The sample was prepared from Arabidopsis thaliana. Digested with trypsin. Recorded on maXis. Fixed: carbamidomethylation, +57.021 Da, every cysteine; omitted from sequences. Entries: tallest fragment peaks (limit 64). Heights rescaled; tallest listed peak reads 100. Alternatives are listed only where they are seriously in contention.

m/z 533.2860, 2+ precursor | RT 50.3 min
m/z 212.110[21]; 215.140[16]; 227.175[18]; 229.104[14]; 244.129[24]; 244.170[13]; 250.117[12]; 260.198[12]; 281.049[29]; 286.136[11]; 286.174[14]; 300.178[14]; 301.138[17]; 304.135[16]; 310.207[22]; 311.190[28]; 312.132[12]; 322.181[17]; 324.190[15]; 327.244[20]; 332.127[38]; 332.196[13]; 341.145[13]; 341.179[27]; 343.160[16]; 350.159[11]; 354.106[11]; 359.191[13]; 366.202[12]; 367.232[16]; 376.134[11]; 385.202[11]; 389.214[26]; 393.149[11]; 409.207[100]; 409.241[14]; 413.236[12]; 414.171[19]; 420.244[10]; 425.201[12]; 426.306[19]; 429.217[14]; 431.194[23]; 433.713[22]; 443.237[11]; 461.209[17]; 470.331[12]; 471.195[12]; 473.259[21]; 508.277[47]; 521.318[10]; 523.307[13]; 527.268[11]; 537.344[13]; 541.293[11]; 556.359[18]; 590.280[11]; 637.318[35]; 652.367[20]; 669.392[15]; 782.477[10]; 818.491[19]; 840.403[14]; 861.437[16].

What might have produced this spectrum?
LLAMEVFDK
Confidence in the match: 95%

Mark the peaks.
227.175,b2
244.129,y2-H2O
409.207,y3
508.277,y4
637.318,y5

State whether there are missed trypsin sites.
It has none.

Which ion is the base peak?
m/z 409.207: y3, the last 3 residues (FDK), charge 1+.